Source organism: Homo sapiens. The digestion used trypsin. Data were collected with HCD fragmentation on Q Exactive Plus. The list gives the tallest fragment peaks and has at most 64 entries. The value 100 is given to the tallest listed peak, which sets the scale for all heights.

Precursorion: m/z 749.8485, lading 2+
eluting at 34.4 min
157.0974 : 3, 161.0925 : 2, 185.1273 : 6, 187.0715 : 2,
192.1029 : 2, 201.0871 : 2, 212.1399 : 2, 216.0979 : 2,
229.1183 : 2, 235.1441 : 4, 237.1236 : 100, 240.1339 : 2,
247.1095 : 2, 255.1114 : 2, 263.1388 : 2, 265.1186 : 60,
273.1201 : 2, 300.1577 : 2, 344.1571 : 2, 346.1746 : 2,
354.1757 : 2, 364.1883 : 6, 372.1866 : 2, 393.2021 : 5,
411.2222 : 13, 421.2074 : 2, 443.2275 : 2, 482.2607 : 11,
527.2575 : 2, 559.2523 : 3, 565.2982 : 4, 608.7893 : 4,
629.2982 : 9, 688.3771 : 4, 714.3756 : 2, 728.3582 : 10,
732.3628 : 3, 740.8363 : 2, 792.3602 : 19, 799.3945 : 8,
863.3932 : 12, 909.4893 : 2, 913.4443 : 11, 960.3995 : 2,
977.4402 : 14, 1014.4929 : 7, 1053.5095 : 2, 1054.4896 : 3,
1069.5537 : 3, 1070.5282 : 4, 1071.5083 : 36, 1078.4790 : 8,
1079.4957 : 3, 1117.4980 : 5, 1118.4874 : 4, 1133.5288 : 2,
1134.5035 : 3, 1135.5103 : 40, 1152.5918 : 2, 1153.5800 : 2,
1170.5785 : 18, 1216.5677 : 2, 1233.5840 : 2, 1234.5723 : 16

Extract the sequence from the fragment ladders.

The precursor appears at m/z 749.8485 with charge 2+; its neutral mass is 1497.682 Da.

The y series is read from the C-terminus and starts from water plus a proton (19.018):
y1 185.1273: +166.1095 = R(+10.01)
y3 411.2222: +226.0949 = maybe E + P; order not shown
y4 482.2607: +71.0385 = A
y5 629.2982: +147.0375 = M(+15.99)
y6 792.3602: +163.0620 = Y
y7 863.3932: +71.0330 = A
y8 977.4402: +114.0470 = N
y9 1078.4790: +101.0388 = T
y10 1135.5103: +57.0313 = G
y11 1234.5723: +99.0620 = V
From the end of the y ladder to the whole peptide (MH+): 264.12 = maybe T + Y; order not shown

Take a proton (1.007) as the start and read the b series from the N-terminus:
b2 265.1186: +264.1113 = maybe T + Y; order not shown
b3 364.1883: +99.0697 = V
b4 421.2074: +57.0191 = G

Result: [264.1113 Da]VGTNAYM[+15.9949]A[226.0949 Da]R[+10.0083], incomplete where a mass is shown.

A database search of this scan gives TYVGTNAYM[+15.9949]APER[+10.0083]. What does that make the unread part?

264.1113 = TY (calculated 264.111)
226.0949 = PE (calculated 226.095)
Total: 1497.680 Da calculated, 1497.682 Da from the precursor.

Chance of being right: 0.99
Ion assignments: 237.1236 -> a(2), 265.1186 -> b(2), 1135.5103 -> y(10), 1071.5083 -> y(10)-64, 792.3602 -> y(6), 1170.5785 -> y(11)-64, 1234.5723 -> y(11), 977.4402 -> y(8), 411.2222 -> y(3), 863.3932 -> y(7), 482.2607 -> y(4), 913.4443 -> y(8)-64, 728.3582 -> y(6)-64, 629.2982 -> y(5), 1078.4790 -> y(9), 799.3945 -> y(7)-64, 1014.4929 -> y(9)-64, 185.1273 -> y(1), 364.1883 -> b(3), 1117.4980 -> y(10)-18, 565.2982 -> y(5)-64, 1118.4874 -> y(10)-17, 235.1441 -> YV-28 internal, 608.7893 -> y(11)-18^2, 157.0974 -> VG internal, 559.2523 -> y(10)-18^2, 346.1746 -> b(3)-18, 421.2074 -> b(4), 740.8363 -> p-18^2, 372.1866 -> VGTN internal, 255.1114 -> GTN-18 internal, 247.1095 -> b(2)-18, 216.0979 -> TN internal, 263.1388 -> YV internal, 1216.5677 -> y(11)-18, 273.1201 -> GTN internal, 344.1571 -> GTNA internal